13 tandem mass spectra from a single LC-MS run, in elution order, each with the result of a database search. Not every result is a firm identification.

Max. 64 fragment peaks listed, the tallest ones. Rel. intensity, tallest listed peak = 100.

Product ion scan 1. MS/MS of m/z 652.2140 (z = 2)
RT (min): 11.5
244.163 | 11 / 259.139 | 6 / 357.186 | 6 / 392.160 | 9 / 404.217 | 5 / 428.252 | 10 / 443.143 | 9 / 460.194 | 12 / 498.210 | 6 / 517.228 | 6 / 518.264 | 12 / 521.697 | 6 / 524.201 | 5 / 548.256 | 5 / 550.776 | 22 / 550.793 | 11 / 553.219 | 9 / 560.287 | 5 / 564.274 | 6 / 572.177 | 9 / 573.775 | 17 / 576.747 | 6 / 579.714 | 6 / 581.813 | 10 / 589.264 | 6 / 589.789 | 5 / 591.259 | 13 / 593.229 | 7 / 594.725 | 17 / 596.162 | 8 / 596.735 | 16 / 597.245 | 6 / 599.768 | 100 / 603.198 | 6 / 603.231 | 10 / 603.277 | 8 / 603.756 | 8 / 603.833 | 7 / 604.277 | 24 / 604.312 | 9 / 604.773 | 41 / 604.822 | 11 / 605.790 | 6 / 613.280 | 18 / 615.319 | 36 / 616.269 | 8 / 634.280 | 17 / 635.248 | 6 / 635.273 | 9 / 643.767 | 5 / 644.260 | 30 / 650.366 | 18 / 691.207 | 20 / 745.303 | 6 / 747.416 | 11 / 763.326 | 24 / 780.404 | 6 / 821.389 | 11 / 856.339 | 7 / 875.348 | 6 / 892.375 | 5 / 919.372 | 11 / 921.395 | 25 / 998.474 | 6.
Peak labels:
634.280 → y5
763.326 → y6 +E
892.375 → y7 +E
616.269 → y5-H2O
745.303 → y6-H2O
875.348 → y7-NH3
443.143 → b4-H3PO4
572.177 → b5-H3PO4
603.231 → parent-H3PO4^2
Best hit: [Acetyl]-SDS[Phospho]EEESQDR (weak, 55%); else [Acetyl]-S[Phospho]DSEEESQDR (very weak, 35%)
Taxon: Homo sapiens

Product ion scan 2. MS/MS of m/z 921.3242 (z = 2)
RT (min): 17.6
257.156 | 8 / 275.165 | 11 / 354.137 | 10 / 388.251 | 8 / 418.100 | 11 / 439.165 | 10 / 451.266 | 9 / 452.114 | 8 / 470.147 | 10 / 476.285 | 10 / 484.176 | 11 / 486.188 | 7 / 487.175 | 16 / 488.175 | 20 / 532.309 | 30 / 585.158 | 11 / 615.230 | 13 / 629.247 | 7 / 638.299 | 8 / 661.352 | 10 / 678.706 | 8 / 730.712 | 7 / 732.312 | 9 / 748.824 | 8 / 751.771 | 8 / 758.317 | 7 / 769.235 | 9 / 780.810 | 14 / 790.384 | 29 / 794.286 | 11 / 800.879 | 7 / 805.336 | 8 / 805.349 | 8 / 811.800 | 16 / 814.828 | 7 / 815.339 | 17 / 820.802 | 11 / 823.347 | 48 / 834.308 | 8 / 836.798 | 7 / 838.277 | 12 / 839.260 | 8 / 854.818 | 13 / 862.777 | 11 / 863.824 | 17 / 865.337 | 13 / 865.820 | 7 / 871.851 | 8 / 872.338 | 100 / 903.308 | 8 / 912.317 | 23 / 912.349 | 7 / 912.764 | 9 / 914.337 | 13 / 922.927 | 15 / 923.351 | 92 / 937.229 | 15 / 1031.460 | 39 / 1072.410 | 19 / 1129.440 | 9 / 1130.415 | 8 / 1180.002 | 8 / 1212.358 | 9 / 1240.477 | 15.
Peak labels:
388.251 → y3 +LQK
532.309 → y5 +GS
661.352 → y6 +E
790.384 → y7 +E
1072.410 → y9 +S[Phospho]D
1129.440 → y10 +G
629.247 → y11^2 +Q
780.810 → y14^2 +STD
585.158 → b5
937.229 → b8 +QGS[Phospho]
1031.460 → y10-H3PO4
1240.477 → y11-NH3
452.114 → b4-H2O
487.175 → b5-H3PO4
615.230 → b6-H3PO4
839.260 → b8-H3PO4
1212.358 → b11-H3PO4
872.338 → parent-H3PO4^2
912.317 → parent-H2O^2
Best hit: NS[Phospho]STDQGS[Phospho]DEEGSLQK (weak, 55%); else NSS[Phospho]TDQGS[Phospho]DEEGSLQK (very weak, 30%); else NSST[Phospho]DQGS[Phospho]DEEGSLQK (very weak, 10%)
Taxon: Homo sapiens

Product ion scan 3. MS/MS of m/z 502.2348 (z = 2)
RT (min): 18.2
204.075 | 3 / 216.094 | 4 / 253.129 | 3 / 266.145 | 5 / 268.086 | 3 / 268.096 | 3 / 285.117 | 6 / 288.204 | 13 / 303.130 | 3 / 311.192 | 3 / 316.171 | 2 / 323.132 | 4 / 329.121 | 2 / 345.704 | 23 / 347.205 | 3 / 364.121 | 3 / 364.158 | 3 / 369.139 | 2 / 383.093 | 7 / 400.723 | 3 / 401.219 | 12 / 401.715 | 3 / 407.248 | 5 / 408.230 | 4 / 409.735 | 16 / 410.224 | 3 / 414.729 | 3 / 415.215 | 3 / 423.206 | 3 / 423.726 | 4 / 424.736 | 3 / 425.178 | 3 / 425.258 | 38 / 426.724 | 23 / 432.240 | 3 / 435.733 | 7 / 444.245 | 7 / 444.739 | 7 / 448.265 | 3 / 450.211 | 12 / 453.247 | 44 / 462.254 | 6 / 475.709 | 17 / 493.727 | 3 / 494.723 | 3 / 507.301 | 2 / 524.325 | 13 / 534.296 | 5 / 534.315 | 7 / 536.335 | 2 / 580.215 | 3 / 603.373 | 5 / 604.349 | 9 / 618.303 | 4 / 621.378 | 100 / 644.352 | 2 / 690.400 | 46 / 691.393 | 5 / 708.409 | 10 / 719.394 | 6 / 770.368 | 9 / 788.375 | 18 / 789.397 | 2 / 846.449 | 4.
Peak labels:
288.204 → y2 +LR
425.258 → y3 +H
524.325 → y4 +V
621.378 → y5 +P
311.192 → y5^2
788.375 → y6 +S[Phospho]
216.094 → b2 +SQ
383.093 → b3 +S[Phospho]
407.248 → y3-H2O
408.230 → y3-NH3
507.301 → y4-NH3
604.349 → y5-NH3
690.400 → y6-H3PO4
770.368 → y6-H2O
345.704 → y6-H3PO4^2
409.735 → y7-H3PO4^2
450.211 → y7-NH3^2
285.117 → b3-H3PO4
453.247 → parent-H3PO4^2
493.727 → parent-NH3^2
364.121 → internal-S[Phospho]PV
Best hit: SQS[Phospho]PVHLR (very strong, 99%)
Modifications: phosphorylation on S3
Precursor mass error: -9.7 ppm
Intensity explained: 64%
Taxon: Homo sapiens

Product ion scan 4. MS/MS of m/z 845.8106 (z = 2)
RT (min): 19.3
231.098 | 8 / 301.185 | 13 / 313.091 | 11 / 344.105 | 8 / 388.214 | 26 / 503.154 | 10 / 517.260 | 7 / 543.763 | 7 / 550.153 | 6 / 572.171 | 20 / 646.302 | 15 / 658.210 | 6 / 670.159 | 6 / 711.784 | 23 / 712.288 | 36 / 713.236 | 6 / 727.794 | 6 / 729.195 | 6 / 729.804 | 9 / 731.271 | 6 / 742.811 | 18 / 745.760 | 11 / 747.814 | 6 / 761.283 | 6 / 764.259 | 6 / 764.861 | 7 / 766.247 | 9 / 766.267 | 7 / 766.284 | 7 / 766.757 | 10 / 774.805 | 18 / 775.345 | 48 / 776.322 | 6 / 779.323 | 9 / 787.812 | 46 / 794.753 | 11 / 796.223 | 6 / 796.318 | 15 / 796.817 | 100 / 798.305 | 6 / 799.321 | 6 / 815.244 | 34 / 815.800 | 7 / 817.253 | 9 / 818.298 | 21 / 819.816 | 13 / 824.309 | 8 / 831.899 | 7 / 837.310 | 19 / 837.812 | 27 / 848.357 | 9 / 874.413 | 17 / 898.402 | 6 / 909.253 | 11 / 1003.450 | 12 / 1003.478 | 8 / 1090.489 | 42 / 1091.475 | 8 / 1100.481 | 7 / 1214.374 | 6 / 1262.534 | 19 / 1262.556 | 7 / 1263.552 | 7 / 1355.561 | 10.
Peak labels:
301.185 → y3 +PGK
388.214 → y4 +S
517.260 → y5 +E
646.302 → y6 +E
775.345 → y7 +E
874.413 → y8 +V
1003.450 → y9 +E
1090.489 → y10 +S
1262.534 → y12 +GD
711.784 → y13^2 +C[Carbamidomethyl]
503.154 → b5-H3PO4
670.159 → b6-H2O
818.298 → b8-H3PO4
796.817 → parent-H3PO4^2
712.288 → y13^2 isotope
Best hit: S[Phospho]TC[Carbamidomethyl]GDSEVEEESPGK (moderate, 75%); else ST[Phospho]C[Carbamidomethyl]GDSEVEEESPGK (very weak, 20%)
Taxon: Homo sapiens

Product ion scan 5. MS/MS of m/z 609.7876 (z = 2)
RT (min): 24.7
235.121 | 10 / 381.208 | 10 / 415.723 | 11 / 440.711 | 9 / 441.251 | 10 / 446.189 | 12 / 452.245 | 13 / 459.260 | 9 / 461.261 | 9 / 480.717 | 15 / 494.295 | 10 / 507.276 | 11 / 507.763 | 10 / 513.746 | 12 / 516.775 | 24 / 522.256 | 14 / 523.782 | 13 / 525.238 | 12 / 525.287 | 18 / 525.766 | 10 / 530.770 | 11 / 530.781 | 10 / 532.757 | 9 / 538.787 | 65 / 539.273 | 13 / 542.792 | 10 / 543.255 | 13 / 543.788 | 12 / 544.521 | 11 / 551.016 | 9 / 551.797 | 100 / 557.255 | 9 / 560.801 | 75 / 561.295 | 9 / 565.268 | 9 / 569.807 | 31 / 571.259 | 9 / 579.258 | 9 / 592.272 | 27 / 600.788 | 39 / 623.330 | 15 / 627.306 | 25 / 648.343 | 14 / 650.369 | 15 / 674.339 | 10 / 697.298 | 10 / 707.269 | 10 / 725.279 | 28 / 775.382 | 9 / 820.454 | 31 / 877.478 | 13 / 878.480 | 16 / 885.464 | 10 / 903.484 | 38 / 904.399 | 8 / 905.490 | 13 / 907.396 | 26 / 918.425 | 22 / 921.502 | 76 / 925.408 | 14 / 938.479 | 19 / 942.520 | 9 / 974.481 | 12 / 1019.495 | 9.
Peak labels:
381.208 → y3 +SFK
494.295 → y4 +L
623.330 → y5 +E
918.425 → y7 +S[Phospho]K
1019.495 → y8 +T
725.279 → b6
925.408 → b8 +LS
820.454 → y7-H3PO4
921.502 → y8-H3PO4
461.261 → y8-H3PO4^2
525.287 → y9-H3PO4^2
565.268 → y9-H2O^2
627.306 → b6-H3PO4
707.269 → b6-H2O
907.396 → b8-H2O
974.481 → b9-H3PO4
560.801 → parent-H3PO4^2
600.788 → parent-H2O^2
Best hit: AQTS[Phospho]KELSFK (very strong, 98%)
Modifications: phosphorylation on S4
Precursor mass error: -7.1 ppm
Intensity explained: 37%
Taxon: Homo sapiens

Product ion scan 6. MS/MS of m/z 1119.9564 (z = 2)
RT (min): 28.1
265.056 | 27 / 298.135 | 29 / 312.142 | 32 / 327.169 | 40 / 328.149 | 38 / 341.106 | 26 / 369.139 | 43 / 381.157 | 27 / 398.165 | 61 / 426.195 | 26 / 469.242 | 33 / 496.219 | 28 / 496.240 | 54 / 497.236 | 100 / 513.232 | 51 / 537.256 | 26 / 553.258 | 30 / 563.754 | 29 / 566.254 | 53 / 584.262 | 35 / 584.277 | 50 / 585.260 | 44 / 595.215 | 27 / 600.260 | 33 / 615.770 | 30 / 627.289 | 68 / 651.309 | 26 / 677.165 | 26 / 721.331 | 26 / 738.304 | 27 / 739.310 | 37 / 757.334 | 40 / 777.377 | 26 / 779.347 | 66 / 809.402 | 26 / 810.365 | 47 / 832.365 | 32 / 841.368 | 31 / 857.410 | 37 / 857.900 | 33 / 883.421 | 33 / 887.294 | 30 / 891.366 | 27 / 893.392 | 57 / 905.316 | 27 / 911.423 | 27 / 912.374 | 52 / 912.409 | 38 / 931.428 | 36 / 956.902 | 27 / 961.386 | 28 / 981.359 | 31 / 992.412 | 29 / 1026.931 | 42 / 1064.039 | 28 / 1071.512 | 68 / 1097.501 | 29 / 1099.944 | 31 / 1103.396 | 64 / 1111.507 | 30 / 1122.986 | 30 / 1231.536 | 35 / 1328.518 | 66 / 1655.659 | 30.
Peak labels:
738.304 → y6
905.316 → y7 +S[Phospho]
1103.396 → y9 +PT
1328.518 → y11 +PQ
1655.659 → y14 +PET
912.374 → y16^2 +PA
1026.931 → y19^2 +AAS
513.232 → b6
584.262 → b7 +A
810.365 → b9 +PE
911.423 → b10 +T
887.294 → y7-H2O
615.770 → y11-H3PO4^2
779.347 → y14-H3PO4^2
398.165 → b5-H2O
566.254 → b7-H2O
893.392 → b10-H2O
883.421 → a10
328.149 → internal-PET
496.240 → internal-PAPET
553.258 → internal-PETPQ
Best hit: EGAASPAPETPQPTS[Phospho]PETS[Phospho]PK (moderate, 80%); else EGAASPAPETPQPTS[Phospho]PET[Phospho]SPK (very weak, 5%)
Taxon: Homo sapiens

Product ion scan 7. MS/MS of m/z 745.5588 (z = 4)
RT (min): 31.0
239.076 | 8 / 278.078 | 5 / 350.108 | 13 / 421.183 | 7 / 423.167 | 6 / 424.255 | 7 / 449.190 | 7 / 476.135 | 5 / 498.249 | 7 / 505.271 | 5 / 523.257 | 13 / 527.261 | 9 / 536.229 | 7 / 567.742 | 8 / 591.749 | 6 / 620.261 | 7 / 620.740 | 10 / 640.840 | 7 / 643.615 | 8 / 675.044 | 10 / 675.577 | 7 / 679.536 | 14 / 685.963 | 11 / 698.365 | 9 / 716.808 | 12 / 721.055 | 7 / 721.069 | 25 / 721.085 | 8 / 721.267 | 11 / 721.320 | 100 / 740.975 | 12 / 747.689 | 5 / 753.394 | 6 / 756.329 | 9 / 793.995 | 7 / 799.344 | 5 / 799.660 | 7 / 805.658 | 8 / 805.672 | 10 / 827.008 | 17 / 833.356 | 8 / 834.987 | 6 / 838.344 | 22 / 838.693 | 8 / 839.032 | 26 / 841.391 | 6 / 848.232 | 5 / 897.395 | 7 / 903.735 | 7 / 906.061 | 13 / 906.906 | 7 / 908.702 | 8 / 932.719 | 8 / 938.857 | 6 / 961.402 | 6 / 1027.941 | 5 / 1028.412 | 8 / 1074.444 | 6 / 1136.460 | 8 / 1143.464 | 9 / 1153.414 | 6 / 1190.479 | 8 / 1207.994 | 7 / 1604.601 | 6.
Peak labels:
505.271 → y5
527.261 → y9^2
841.391 → y15^2
1027.941 → y18^2 +EDE
838.344 → y22^3
897.395 → y16-NH3^2
350.108 → b3-H2O
239.076 → a2
721.069 → parent-H3PO4^4
Best hit: S[Phospho]VTVVEDDEDEDGDDLLHHHHVSGSR (weak, 55%)

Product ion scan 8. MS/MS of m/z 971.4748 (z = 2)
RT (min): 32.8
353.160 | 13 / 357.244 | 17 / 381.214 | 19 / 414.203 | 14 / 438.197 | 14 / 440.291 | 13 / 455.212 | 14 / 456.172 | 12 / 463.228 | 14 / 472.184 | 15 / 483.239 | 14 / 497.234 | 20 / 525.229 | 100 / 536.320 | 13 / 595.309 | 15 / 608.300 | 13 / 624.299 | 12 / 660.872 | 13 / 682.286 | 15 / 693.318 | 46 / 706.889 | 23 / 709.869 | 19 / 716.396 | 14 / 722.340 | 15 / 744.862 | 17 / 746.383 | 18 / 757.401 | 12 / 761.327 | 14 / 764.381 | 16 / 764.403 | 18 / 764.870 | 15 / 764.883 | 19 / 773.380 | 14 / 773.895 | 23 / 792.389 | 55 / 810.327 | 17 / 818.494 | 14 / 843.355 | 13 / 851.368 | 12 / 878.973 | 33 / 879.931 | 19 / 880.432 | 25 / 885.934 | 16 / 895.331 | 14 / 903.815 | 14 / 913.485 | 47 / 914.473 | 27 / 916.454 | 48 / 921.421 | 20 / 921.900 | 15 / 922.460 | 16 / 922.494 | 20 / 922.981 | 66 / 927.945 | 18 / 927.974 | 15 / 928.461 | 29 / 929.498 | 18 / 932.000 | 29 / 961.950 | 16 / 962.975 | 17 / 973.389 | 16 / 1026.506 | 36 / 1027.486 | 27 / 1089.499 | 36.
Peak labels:
357.244 → y3 +PIK
722.340 → y6 +PST[Phospho]
916.454 → y8 +PP
773.380 → y14^2
927.974 → y17^2 +PPD
525.229 → b5
693.318 → b7 +PA
792.389 → b8 +V
1026.506 → b10 +PH
440.291 → y4-H3PO4
764.381 → y14-H2O^2
764.883 → y14-NH3^2
878.973 → y17-H3PO4^2
497.234 → a5
922.494 → parent-H3PO4^2
962.975 → parent-NH3^2
438.197 → internal-PPDQ
608.300 → internal-PDQPAV
Best hit: SPPDQPAVPHPPPST[Phospho]PIK (moderate, 65%); else SPPDQPAVPHPPPS[Phospho]TPIK (very weak, 30%)
Taxon: Homo sapiens

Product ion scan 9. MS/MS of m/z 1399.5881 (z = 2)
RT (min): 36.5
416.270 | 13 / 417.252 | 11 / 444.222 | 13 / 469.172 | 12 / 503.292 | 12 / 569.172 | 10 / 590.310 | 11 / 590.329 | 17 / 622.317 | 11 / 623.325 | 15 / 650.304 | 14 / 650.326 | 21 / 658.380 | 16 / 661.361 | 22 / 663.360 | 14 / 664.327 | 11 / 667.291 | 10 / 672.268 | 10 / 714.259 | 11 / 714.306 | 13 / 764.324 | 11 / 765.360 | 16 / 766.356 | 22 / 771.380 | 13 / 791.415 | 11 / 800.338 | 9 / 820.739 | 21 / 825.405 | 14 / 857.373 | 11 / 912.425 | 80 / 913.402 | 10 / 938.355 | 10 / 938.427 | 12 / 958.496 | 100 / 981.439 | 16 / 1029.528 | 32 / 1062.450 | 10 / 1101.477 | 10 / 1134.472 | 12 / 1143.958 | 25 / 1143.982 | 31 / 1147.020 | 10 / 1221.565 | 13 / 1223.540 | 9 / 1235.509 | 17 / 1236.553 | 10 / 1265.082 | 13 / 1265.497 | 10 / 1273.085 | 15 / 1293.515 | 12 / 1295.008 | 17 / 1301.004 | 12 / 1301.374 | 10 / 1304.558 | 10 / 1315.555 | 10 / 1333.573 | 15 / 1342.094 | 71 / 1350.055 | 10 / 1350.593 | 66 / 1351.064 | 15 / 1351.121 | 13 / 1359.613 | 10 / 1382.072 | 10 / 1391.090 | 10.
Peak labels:
416.270 → y4
503.292 → y5 +S
590.329 → y6 +S
661.361 → y7 +A
958.496 → y10 +PAE
1029.528 → y11 +A
1293.515 → y24^2
1350.055 → y25^2 +I
650.326 → b6
765.360 → b7 +D
912.425 → b8 +F
1134.472 → y21-H2O^2
981.439 → b9-H3PO4
1350.593 → parent-H3PO4^2
1391.090 → parent-NH3^2
Best hit: VIGQDHDFS[Phospho]ESSEEEAPAEASSGALR (very weak, 35%); else VIGQDHDFSESS[Phospho]EEEAPAEASSGALR (very weak, 30%); else VIGQDHDFSES[Phospho]SEEEAPAEASSGALR (very weak, 25%)
Taxon: Homo sapiens

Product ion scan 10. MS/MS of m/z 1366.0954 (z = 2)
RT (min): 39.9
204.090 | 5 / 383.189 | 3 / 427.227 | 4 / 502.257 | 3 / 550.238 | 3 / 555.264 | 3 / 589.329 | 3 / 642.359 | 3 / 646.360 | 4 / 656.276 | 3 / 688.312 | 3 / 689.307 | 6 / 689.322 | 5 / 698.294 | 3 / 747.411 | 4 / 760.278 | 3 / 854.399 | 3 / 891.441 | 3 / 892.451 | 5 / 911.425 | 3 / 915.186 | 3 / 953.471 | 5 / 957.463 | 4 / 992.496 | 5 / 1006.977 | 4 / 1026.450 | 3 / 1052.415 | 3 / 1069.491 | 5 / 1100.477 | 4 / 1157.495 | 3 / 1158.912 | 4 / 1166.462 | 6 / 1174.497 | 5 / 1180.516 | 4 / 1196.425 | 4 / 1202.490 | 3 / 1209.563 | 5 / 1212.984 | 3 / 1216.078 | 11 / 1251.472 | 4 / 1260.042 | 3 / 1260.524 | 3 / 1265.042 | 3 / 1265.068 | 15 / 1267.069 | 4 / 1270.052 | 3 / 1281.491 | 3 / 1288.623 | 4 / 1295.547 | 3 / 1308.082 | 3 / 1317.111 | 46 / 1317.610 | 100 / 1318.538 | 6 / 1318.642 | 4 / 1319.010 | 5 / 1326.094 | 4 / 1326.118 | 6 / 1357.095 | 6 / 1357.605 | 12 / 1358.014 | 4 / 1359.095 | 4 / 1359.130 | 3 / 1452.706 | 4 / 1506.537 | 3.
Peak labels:
589.329 → y5
646.360 → y6 +G
747.411 → y7 +T
891.441 → y9 +GS
992.496 → y10 +T
1100.477 → y20^2
1265.068 → y23^2 +ISE
1166.462 → b10
1281.491 → b11 +D
1216.078 → y23-H3PO4^2
854.399 → b8-H3PO4
953.471 → b9-H3PO4
1270.052 → b24-H2O^2
1317.111 → parent-H3PO4^2
1357.095 → parent-H2O^2
1357.605 → parent-NH3^2
1317.610 → parent-H3PO4^2 isotope
Best hit: SDISERPS[Phospho]VDDIESETGSTGALETR (moderate, 80%); else SDIS[Phospho]ERPSVDDIESETGSTGALETR (very weak, 5%)
Taxon: Homo sapiens

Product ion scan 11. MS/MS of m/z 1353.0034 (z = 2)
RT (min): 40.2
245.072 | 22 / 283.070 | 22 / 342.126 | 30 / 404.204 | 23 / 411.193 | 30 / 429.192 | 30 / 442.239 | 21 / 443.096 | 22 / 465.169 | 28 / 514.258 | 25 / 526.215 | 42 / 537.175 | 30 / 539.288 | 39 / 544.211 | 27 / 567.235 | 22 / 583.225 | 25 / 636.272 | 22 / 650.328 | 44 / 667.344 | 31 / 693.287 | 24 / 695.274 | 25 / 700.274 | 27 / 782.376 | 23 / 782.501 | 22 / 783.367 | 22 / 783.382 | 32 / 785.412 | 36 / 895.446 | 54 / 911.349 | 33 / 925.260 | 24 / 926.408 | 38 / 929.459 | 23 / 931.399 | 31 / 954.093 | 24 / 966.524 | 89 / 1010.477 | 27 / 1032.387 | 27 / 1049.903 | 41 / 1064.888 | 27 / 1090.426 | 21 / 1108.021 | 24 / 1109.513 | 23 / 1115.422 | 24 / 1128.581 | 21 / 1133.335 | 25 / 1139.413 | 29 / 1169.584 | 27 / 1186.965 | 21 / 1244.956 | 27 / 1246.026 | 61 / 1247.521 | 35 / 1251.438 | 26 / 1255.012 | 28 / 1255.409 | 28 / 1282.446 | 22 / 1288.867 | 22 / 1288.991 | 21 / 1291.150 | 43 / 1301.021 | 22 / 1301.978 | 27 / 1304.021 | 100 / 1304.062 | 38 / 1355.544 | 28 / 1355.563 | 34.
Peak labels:
442.239 → y4
539.288 → y5 +P
667.344 → y6 +Q
782.376 → y7 +D
895.446 → y8 +I
1010.477 → y9 +D
429.192 → b4
544.211 → b5 +D
1032.387 → y18-H3PO4^2
526.215 → b5-H2O
700.274 → b7-H3PO4
Best hit: EADIDSS[Phospho]DES[Phospho]DIEEDIDQPSAHK (weak, 60%); else EADIDS[Phospho]SDES[Phospho]DIEEDIDQPSAHK (very weak, 20%); else EADIDS[Phospho]S[Phospho]DESDIEEDIDQPSAHK (very weak, 10%)
Taxon: Homo sapiens

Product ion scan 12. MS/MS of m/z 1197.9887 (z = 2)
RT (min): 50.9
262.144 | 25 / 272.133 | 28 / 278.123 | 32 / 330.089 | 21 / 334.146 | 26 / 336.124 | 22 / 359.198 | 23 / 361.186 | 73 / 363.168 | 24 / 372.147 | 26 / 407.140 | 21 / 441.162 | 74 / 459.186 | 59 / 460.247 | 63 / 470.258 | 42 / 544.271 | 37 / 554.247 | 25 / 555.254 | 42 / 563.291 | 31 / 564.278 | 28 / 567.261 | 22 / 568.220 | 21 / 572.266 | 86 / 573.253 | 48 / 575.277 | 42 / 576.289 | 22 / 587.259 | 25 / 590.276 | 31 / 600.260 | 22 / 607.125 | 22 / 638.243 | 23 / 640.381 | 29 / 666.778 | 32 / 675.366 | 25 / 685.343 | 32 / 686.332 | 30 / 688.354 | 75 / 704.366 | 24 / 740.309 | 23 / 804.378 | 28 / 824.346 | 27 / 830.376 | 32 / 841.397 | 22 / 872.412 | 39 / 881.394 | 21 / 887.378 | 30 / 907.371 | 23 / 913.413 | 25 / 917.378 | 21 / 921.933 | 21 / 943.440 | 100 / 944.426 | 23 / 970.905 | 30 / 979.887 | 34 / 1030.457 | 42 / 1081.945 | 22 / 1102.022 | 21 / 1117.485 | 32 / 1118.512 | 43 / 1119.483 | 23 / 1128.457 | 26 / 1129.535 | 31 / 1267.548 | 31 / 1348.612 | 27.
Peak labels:
361.186 → y3 +ADR
460.247 → y4 +V
575.277 → y5 +D
688.354 → y6 +L
1128.457 → y10
590.276 → b6
1267.548 → b12
272.133 → y2-H2O
872.412 → y8-H3PO4
943.440 → y9-H3PO4
740.309 → y14-H3PO4^2
1081.945 → y20-NH3^2
372.147 → b4-H2O
459.186 → b5-H2O
572.266 → b6-H2O
573.253 → b6-NH3
685.343 → b7-H2O
686.332 → b7-NH3
1119.483 → b11-NH3
Best hit: SQSSSLLDM[Oxidation]GNMSAS[Phospho]DLDVADR (moderate, 80%); else SQSSSLLDMGNM[Oxidation]SAS[Phospho]DLDVADR (very weak, 5%)
Taxon: Homo sapiens

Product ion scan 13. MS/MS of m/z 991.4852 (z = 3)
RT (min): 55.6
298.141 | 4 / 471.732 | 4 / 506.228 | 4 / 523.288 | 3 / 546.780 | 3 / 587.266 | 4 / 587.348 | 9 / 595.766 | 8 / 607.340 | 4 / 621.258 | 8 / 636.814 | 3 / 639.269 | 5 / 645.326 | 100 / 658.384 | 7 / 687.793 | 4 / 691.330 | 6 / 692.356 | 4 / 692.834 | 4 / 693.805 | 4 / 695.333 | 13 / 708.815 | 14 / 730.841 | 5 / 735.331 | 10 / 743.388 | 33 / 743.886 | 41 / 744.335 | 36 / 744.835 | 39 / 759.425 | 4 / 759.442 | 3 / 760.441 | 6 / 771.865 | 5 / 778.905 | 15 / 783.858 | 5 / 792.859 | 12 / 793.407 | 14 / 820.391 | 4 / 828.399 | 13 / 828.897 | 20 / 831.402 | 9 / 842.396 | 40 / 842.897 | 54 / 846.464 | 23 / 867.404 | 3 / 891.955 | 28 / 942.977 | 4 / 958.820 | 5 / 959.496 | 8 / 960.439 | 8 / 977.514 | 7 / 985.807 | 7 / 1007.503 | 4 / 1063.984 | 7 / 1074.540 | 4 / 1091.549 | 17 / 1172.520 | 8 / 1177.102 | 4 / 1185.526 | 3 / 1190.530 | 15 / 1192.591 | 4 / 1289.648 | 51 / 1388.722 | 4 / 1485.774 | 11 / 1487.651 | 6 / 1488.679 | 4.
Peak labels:
587.348 → y5
658.384 → y6 +A
759.442 → y7 +T
846.464 → y8 +S
977.514 → y9 +M
1091.549 → y10 +N
1192.591 → y11 +T
1289.648 → y12 +P
645.326 → y12^2
1388.722 → y13 +V
1485.774 → y14 +P
743.388 → y14^2
778.905 → y15^2 +A
891.955 → y17^2 +PE
621.258 → b5
831.402 → b7 +PL
960.439 → b8 +E
1190.530 → b10 +ET
595.766 → b10^2
708.815 → b12^2 +PE
1487.651 → b13 +A
744.335 → b13^2
792.859 → b14^2 +P
842.396 → b15^2 +V
1063.984 → b19^2
959.496 → y9-H2O
636.814 → y12-NH3^2
523.288 → b5-H3PO4
1172.520 → b10-H2O
546.780 → b10-H3PO4^2
735.331 → b13-H2O^2
783.858 → b14-H2O^2
793.407 → b15-H3PO4^2
958.820 → parent-H3PO4^3
985.807 → parent-NH3^3
298.141 → internal-PEA
743.886 → y14^2 isotope
744.835 → b13^2 isotope
842.897 → b15^2 isotope
Best hit: IPS[Phospho]KDPLEETPEAPVPTNMSTAADLLR (very strong, 98%)
Modifications: phosphorylation on S3
Precursor mass error: +3.0 ppm
Intensity explained: 83%
Taxon: Homo sapiens

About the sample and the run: Sample: Homo sapiens. Proteins were cut into peptides with trypsin. The instrument used was autoflex.